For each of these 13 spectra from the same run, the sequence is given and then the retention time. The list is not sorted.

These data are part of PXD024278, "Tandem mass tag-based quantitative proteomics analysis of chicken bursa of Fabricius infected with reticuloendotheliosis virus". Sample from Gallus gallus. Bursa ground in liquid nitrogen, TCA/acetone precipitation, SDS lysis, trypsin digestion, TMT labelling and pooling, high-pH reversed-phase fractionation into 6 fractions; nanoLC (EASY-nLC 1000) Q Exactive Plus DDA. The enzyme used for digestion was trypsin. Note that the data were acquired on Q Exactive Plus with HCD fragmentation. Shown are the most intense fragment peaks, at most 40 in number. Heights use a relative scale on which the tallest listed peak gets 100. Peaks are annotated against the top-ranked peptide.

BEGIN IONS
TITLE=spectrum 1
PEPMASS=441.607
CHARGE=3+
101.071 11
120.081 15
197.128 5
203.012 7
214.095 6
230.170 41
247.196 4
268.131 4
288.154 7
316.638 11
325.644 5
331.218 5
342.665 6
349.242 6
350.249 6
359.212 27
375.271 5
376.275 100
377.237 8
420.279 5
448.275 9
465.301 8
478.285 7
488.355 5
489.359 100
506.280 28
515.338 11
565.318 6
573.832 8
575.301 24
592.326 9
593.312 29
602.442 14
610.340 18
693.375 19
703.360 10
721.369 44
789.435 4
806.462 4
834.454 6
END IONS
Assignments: 376.275 -> y1 +K(+229.16) | 489.359 -> y2 +I | 602.442 -> y3 +I | 359.212 -> b1 +(+229.16)-E | 506.280 -> b2 +F | 593.312 -> b3 +S | 721.369 -> b4 +Q | 834.454 -> b5 +I | 575.301 -> b3-H2O | 703.360 -> b4-H2O | 331.218 -> a1 | 478.285 -> a2 | 565.318 -> a3 | 693.375 -> a4 | 806.462 -> a5 | 101.071 -> immonium Q | 120.081 -> immonium F | 230.170 -> whole tag
Hits:
- (+229.16)-EFSQIIK(+229.16), 0.99
tR = 24.5 min

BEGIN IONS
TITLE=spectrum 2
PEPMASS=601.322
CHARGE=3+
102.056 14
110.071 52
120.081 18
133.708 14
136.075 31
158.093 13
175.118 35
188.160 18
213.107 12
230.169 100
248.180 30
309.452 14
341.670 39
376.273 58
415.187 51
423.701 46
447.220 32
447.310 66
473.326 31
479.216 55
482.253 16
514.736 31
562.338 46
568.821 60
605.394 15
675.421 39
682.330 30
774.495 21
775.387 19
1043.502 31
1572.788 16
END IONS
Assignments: 376.273 -> y1 +K(+229.16) | 447.310 -> y2 +A | 562.338 -> y3 +D | 675.421 -> y4 +I | 774.495 -> y5 +V | 482.253 -> b2 +(+229.16)-DH | 682.330 -> b4 +AE | 341.670 -> b4^2+ | 415.187 -> b5^2+ +M(+15.99) | 479.216 -> b6^2+ +Q | 514.736 -> b7^2+ +A | 102.056 -> immonium E | 110.071 -> immonium H | 230.169 -> whole tag
Hits:
- (+229.16)-DHAEM(+15.99)QAVIDAK(+229.16), 0.99
tR = 14.0 min

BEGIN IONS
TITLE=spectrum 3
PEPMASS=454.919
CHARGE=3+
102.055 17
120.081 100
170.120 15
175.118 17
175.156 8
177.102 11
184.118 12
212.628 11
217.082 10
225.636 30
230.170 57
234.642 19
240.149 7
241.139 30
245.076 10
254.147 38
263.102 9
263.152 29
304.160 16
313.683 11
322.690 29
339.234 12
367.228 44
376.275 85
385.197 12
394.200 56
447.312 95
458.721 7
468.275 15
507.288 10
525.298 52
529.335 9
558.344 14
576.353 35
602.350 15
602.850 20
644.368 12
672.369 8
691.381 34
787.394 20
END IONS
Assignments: 376.275 -> y1 +K(+229.16) | 447.312 -> y2 +A | 576.353 -> y3 +E | 691.381 -> y4 +D | 367.228 -> b1 +(+229.16)-H | 184.118 -> b1^2+ | 468.275 -> b2 +T | 234.642 -> b2^2+ | 525.298 -> b3 +G | 263.152 -> b3^2+ | 672.369 -> b4 +F | 787.394 -> b5 +D | 394.200 -> b5^2+ | 458.721 -> b6^2+ +E | 558.344 -> y3-H2O | 225.636 -> b2-H2O^2+ | 507.288 -> b3-H2O | 254.147 -> b3-H2O^2+ | 385.197 -> b5-H2O^2+ | 339.234 -> a1 | 644.368 -> a4 | 217.082 -> DE-CO internal | 245.076 -> DE internal | 263.102 -> FD internal | 102.055 -> immonium E | 120.081 -> immonium F | 230.170 -> whole tag
Hits:
- (+229.16)-HTGFDEAK(+229.16), 0.99
tR = 11.6 min

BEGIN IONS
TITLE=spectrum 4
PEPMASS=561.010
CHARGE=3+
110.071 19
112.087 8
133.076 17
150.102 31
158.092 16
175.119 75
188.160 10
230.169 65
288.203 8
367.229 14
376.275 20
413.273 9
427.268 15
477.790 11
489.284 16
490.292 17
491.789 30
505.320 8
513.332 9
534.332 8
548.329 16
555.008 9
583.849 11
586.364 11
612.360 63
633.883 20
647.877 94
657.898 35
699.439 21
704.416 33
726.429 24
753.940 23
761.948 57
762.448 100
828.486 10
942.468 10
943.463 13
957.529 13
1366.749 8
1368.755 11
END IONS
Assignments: 175.119 -> y1 +R | 586.364 -> y6 | 699.439 -> y7 +L | 828.486 -> y8 +E | 957.529 -> y9 +E | 657.898 -> y10^2+ +K(+229.16) | 367.229 -> b1 +(+229.16)-H | 427.268 -> b3^2+ +K(+229.16)E | 491.789 -> b4^2+ +E | 548.329 -> b5^2+ +L | 583.849 -> b6^2+ +A | 612.360 -> b7^2+ +G | 647.877 -> b8^2+ +A | 704.416 -> b9^2+ +L | 158.092 -> y1-NH3 | 555.008 -> parent-H2O^3+ | 110.071 -> immonium H | 112.087 -> immonium R-NH3 | 230.169 -> whole tag
Hits:
- (+229.16)-HK(+229.16)EELAGALVR, 0.99
tR = 15.1 min

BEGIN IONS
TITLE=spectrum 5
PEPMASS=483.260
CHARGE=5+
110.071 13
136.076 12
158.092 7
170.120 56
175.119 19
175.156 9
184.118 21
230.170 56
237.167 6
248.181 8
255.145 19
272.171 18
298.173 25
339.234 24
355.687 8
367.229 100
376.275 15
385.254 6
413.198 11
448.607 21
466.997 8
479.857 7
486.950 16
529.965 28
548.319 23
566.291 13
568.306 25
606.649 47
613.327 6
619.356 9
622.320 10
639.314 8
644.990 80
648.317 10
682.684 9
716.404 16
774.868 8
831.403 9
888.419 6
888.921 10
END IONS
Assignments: 175.119 -> y1 +R | 272.171 -> y2 +P | 385.254 -> y3 +I | 548.319 -> y4 +Y | 619.356 -> y5 +A | 716.404 -> y6 +P | 448.607 -> y9^3+ +RK(+229.16)N | 486.950 -> y10^3+ +D | 529.965 -> y11^3+ +E | 568.306 -> y12^3+ +D | 606.649 -> y13^3+ +D | 644.990 -> y14^3+ +D | 682.684 -> y15^3+ +L | 367.229 -> b1 +(+229.16)-H | 184.118 -> b1^2+ | 298.173 -> b3^2+ +LD | 355.687 -> b4^2+ +D | 413.198 -> b5^2+ +D | 566.291 -> b10^3+ | 622.320 -> b12^3+ +PA | 158.092 -> y1-NH3 | 255.145 -> y2-NH3 | 339.234 -> a1 | 479.857 -> parent-NH3^5+ | 110.071 -> immonium H | 136.076 -> immonium Y | 230.170 -> whole tag
Hits:
- (+229.16)-HLDDDEDRK(+229.16)NPAYIPR, 0.99
tR = 13.8 min

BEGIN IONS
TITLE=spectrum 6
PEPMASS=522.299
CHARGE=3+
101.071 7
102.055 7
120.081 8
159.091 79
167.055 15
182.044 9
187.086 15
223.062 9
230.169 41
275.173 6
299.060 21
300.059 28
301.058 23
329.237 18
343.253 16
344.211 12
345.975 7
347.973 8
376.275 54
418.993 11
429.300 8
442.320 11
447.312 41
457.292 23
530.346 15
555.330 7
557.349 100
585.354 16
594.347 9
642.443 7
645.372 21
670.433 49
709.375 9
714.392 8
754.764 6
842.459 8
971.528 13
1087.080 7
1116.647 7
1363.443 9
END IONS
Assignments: 376.275 -> y1 +K(+229.16) | 447.312 -> y2 +A | 594.347 -> y3 +M(+15.99) | 709.375 -> y4 +D | 329.237 -> b1 +(+229.16)-V | 442.320 -> b2 +I | 557.349 -> b3 +D | 670.433 -> b4 +L | 971.528 -> b6 +WD | 429.300 -> y2-H2O | 530.346 -> y3-CH4SO | 645.372 -> y4-CH4SO | 159.091 -> immonium W | 230.169 -> whole tag
Hits:
- (+229.16)-VIDLWDM(+15.99)AK(+229.16), 0.99
tR = 30.5 min

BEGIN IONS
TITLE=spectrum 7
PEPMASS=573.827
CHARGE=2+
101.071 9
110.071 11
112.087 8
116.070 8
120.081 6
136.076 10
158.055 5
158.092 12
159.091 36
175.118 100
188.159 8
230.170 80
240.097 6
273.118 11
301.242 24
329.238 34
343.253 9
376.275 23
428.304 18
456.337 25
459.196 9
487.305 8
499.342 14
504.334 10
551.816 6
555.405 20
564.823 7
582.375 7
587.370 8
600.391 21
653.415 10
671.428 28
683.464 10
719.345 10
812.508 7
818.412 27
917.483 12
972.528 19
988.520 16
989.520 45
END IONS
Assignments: 175.118 -> y1 +R | 719.345 -> y6 | 818.412 -> y7 +V | 329.238 -> b1 +(+229.16)-V | 428.304 -> b2 +V | 499.342 -> b3 +A | 600.391 -> b4 +T | 671.428 -> b5 +A | 972.528 -> b7 +WD | 158.092 -> y1-NH3 | 273.118 -> y2-NH3 | 459.196 -> y3-NH3 | 582.375 -> b4-H2O | 653.415 -> b5-H2O | 301.242 -> a1 | 564.823 -> parent-H2O^2+ | 112.087 -> immonium R-NH3 | 159.091 -> immonium W | 230.170 -> whole tag
Hits:
- (+229.16)-VVATAWDR, 0.99
tR = 19.7 min

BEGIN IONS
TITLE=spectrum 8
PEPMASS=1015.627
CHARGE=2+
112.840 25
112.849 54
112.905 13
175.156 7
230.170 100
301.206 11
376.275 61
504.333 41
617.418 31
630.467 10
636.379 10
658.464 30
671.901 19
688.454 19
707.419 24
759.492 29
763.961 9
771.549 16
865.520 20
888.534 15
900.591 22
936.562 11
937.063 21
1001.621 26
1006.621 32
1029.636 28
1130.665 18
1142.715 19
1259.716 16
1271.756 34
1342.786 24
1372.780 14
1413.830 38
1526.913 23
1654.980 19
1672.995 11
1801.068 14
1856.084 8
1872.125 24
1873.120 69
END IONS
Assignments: 376.275 -> y1 +K(+229.16) | 504.333 -> y2 +Q | 617.418 -> y3 +L | 688.454 -> y4 +A | 759.492 -> y5 +A | 888.534 -> y6 +E | 1001.621 -> y7 +L | 1130.665 -> y8 +E | 1259.716 -> y9 +E | 1372.780 -> y10 +L | 865.520 -> y11^2+ +K(+229.16) | 301.206 -> b1 +(+229.16)-A | 658.464 -> b2 +K(+229.16) | 771.549 -> b3 +L | 900.591 -> b4 +E | 1029.636 -> b5 +E | 1142.715 -> b6 +L | 1271.756 -> b7 +E | 636.379 -> b7^2+ | 1342.786 -> b8 +A | 671.901 -> b8^2+ | 1413.830 -> b9 +A | 707.419 -> b9^2+ | 1526.913 -> b10 +L | 763.961 -> b10^2+ | 1654.980 -> b11 +Q | 630.467 -> a2 | 1006.621 -> parent-H2O^2+ | 230.170 -> whole tag
Hits:
- (+229.16)-AK(+229.16)LEELEAALQK(+229.16), 0.99
tR = 29.0 min

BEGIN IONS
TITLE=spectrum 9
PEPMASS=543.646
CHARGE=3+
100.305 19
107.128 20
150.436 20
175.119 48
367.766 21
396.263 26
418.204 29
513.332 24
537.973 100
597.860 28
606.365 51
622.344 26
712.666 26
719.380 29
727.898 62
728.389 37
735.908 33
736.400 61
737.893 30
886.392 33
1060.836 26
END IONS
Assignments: 175.119 -> y1 +R | 418.204 -> y3 +NE | 886.392 -> y8 | 513.332 -> b5^2+ | 606.365 -> b7^2+ +AD | 727.898 -> b9^2+ +NE | 597.860 -> b7-NH3^2+ | 537.973 -> parent-NH3^3+
Hits:
- (+229.16)-RK(+229.16)PGQADNER, 0.99
tR = 6.6 min

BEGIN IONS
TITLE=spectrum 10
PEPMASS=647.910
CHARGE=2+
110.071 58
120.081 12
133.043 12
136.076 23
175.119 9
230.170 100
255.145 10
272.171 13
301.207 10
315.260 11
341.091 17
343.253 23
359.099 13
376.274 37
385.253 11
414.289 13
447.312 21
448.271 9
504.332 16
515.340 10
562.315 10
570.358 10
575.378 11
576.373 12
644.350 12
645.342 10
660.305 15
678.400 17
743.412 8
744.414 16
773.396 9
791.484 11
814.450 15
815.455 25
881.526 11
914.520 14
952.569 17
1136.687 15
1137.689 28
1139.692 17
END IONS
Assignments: 376.274 -> y1 +K(+229.16) | 504.332 -> y2 +Q | 881.526 -> y5 +TYL | 952.569 -> y6 +A | 343.253 -> b1 +(+229.16)-L | 414.289 -> b2 +A | 515.340 -> b3 +T | 678.400 -> b4 +Y | 791.484 -> b5 +L | 315.260 -> a1 | 136.076 -> immonium Y | 230.170 -> whole tag
Hits:
- (+229.16)-LATYLQK(+229.16), 0.99
tR = 24.8 min

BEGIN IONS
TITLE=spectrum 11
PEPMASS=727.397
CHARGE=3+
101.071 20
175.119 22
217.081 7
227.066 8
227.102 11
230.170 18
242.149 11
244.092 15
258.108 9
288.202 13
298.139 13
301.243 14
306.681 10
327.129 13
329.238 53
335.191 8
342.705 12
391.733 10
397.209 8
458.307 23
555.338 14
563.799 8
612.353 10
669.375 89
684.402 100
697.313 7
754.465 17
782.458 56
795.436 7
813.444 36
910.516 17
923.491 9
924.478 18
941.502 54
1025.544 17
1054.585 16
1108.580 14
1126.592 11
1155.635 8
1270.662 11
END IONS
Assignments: 175.119 -> y1 +R | 288.202 -> y2 +L | 458.307 -> y4 +AV | 684.402 -> y6 +PE | 342.705 -> y6^2+ | 813.444 -> y7 +E | 941.502 -> y8 +Q | 1054.585 -> y9 +L | 1155.635 -> y10 +T | 1270.662 -> y11 +D | 329.238 -> b1 +(+229.16)-V | 555.338 -> b3 +PE | 612.353 -> b4 +G | 669.375 -> b5 +G | 782.458 -> b6 +L | 910.516 -> b7 +Q | 1025.544 -> b8 +D | 1126.592 -> b9 +T | 795.436 -> y7-H2O | 923.491 -> y8-H2O | 924.478 -> y8-NH3 | 1108.580 -> b9-H2O | 301.243 -> a1 | 754.465 -> a6 | 217.081 -> DT internal | 227.102 -> PE internal | 242.149 -> LQ internal | 244.092 -> QD internal | 258.108 -> QE internal | 298.139 -> PEA internal | 397.209 -> PEAV internal | 101.071 -> immonium Q | 230.170 -> whole tag
Hits:
- (+229.16)-VPEGGLQDTLQEPEAVLR, 0.99
tR = 27.9 min

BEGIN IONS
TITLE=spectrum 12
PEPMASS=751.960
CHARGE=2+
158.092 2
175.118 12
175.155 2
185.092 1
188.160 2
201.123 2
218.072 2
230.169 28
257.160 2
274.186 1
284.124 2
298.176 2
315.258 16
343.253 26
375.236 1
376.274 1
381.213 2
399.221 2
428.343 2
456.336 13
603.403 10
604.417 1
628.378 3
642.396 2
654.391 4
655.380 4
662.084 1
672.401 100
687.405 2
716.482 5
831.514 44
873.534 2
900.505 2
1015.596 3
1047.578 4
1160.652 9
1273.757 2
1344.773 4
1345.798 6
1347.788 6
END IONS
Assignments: 175.118 -> y1 +R | 274.186 -> y2 +V | 375.236 -> y3 +T | 672.401 -> y6 +PSL | 900.505 -> y8 +ID | 1047.578 -> y9 +F | 1160.652 -> y10 +L | 343.253 -> b1 +(+229.16)-I | 456.336 -> b2 +L | 603.403 -> b3 +F | 716.482 -> b4 +I | 831.514 -> b5 +D | 1015.596 -> b7 +PS | 158.092 -> y1-NH3 | 257.160 -> y2-NH3 | 654.391 -> y6-H2O | 655.380 -> y6-NH3 | 315.258 -> a1 | 428.343 -> a2 | 185.092 -> PS internal | 201.123 -> SL internal | 298.176 -> PSL internal | 399.221 -> PSLT internal | 230.169 -> whole tag
Hits:
- (+229.16)-ILFIDPSLTVR, 0.99
tR = 34.3 min

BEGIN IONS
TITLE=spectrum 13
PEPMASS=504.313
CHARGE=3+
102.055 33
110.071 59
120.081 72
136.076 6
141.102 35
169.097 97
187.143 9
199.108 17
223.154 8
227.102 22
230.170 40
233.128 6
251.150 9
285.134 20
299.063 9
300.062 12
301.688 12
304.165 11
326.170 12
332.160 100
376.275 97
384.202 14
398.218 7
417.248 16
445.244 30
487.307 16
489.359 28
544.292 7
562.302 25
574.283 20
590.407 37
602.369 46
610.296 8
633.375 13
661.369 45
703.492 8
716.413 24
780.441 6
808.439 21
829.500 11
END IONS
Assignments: 376.275 -> y1 +K(+229.16) | 489.359 -> y2 +L | 590.407 -> y3 +T | 703.492 -> y4 +I | 562.302 -> b4 | 661.369 -> b5 +V | 808.439 -> b6 +F | 544.292 -> b4-H2O | 633.375 -> a5 | 780.441 -> a6 | 120.081 -> immonium F | 230.170 -> whole tag
Hits:
- (+229.16)-TSGSVFITLK(+229.16), 0.99
tR = 27.9 min